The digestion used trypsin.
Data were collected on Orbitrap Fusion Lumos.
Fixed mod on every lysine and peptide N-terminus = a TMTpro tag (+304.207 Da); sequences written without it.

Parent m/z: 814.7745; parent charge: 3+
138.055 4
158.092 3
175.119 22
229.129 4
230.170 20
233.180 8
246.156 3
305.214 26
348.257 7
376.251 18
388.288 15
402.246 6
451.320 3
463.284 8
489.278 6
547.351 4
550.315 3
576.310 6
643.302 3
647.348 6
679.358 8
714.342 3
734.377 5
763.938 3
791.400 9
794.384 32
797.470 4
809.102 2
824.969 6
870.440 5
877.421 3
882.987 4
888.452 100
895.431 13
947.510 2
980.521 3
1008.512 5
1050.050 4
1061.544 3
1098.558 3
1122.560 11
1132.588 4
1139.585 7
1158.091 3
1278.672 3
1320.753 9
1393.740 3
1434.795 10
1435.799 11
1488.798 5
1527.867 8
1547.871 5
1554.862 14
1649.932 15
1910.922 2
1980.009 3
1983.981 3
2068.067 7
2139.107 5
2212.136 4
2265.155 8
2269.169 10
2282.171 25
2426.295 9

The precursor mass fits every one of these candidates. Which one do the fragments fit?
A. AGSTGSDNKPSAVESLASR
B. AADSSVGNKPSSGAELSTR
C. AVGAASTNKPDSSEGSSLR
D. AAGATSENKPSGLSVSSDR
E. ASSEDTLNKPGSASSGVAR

Final answer: E, ASSEDTLNKPGSASSGVAR.

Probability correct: 99%
Peaks accounted for:
y1-NH3 158.09
y1 175.12
y2-NH3 229.13
y2 246.16
tag ion 305.21
a1 348.26
b1 376.25
y4 402.25
b2 463.28
y5 489.28
internal NK 547.35
b3 550.32
y6 576.31
y7 647.35
b4 679.36
y8 734.38
y9 791.40
b5 794.38
prec-NH3+++ 809.10
y14++ 824.97
y10-H2O 870.44
b6-H2O 877.42
y10 888.45
b6 895.43
a7 980.52
b7 1008.51
b8 1122.56
y11 1320.75
y12 1434.80
y12 M+1 1435.80
y13 1547.87
b9 1554.86